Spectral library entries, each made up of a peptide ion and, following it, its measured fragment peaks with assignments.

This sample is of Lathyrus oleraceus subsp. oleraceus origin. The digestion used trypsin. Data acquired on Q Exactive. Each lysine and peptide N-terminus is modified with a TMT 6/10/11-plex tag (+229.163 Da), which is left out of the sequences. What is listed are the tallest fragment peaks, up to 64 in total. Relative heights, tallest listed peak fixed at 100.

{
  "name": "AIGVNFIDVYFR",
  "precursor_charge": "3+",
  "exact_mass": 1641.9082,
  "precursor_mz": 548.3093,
  "x": [115.087,120.081,136.076,158.093,173.150,175.087,175.119,187.108,201.123,215.103,217.097,229.118,230.170,233.165,234.124,235.144,253.248,255.257,257.261,259.268,262.120,263.139,273.212,283.144,301.207,305.161,311.140,322.187,330.180,376.185,376.276,378.166,379.187,386.297,402.255,414.291,433.298,468.224,470.307,471.313,485.250,489.363,492.835,542.387,556.405,567.292,570.345,570.382,584.319,639.403,656.432,660.341,661.965,682.328,684.424,699.344,773.236,803.498,812.430,831.492,955.609,1290.879,1533.438,1636.234],
  "intensity": [3,97,35,10,2,2,27,10,2,7,4,5,22,3,6,4,16,20,13,10,2,4,11,13,41,21,5,10,3,3,6,5,13,9,3,33,4,10,2,100,12,2,2,23,2,2,2,43,37,3,10,2,2,3,81,48,2,8,15,7,2,3,3,3],
  "ion": ["","immonium F","immonium Y","y1-NH3","","","y1","internal DV-CO","internal ID-CO","internal DV","","internal ID","intact tag","","internal NF-CO","internal VY-CO","","","","","internal NF","internal VY","a1","internal YF-CO","b1","y2-NH3","internal YF","y2","","internal FID","","internal DVY","","a2","","b2","","y3-NH3","","b3","y3","","","a4","","y4-NH3","","b4","y4","","a5","","","","b5","y5","","a6","y6","b6","","","",""]
}
P(correct): 0.99

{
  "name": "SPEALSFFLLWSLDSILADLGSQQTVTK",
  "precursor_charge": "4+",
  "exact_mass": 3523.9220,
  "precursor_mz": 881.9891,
  "x": [110.071,111.044,120.081,132.081,141.055,155.070,159.065,159.092,173.081,173.128,183.113,201.123,230.170,253.247,255.251,257.260,259.269,270.144,273.119,298.140,300.156,316.150,317.202,364.214,369.194,376.276,384.728,385.171,397.185,399.225,429.234,477.324,480.245,481.262,498.256,515.302,543.296,576.392,614.335,646.277,659.428,668.382,677.439,727.418,796.438,805.499,814.452,816.857,933.531,943.507,961.519,1020.593,1039.561,1077.609,1080.591,1108.590,1221.676,1334.760,1346.348,1520.829,1694.600,2300.424,2785.925,2860.803],
  "intensity": [3,3,74,4,9,25,9,25,4,8,4,13,20,38,26,14,8,4,3,10,11,9,8,5,4,29,3,6,3,4,3,68,4,6,4,3,14,28,28,5,3,4,29,26,100,10,45,3,10,67,46,4,3,14,6,74,36,12,4,15,5,5,5,5],
  "ion": ["","","immonium F","","","","","immonium W","","internal LS-CO","internal LS-H2O","internal LS","intact tag","","","","","","internal GSQ","internal PEA","internal LAD","internal SLD","b1","","","y1","","","","","internal LDSI","y2","","","internal PEALS","a3","b3","y3","b4","","y4-H2O","","y4","b5","b6-H2O","y5","b6","","","b7-H2O","b7","y7","","y8","a8","b8","b9","b10","","b11","","","",""]
}
P(correct): 0.99